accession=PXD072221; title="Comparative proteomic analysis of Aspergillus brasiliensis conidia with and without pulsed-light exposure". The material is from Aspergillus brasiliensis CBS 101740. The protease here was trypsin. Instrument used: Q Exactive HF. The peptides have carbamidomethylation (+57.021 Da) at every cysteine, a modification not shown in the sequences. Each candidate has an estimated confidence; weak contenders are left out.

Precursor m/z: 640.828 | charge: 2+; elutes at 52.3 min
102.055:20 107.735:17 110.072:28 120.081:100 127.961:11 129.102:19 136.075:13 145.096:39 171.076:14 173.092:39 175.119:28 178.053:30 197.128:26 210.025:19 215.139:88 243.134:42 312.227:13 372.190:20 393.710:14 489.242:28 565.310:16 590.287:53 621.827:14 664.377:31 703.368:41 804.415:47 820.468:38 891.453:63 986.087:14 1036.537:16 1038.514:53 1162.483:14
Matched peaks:
ion	m/z
y1	175.119
y4	489.242
y5	590.287
y6	703.368
y7	804.415
y8	891.453
y9	1038.514
b2	243.134
y7-H2O^2	393.710
b3-H2O	372.190
a1	102.055
a2	215.139
immonium F	120.081
First choice: ELFSTLTGEQR - 99%
Modifications: none
Molecular formula: C55H89N15O20
Matched intensity: 59%
Bonds covered: 7 of 10
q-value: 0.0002
Taxon: Aspergillus brasiliensis
Order taken from the database: E1-L2, G8-Q10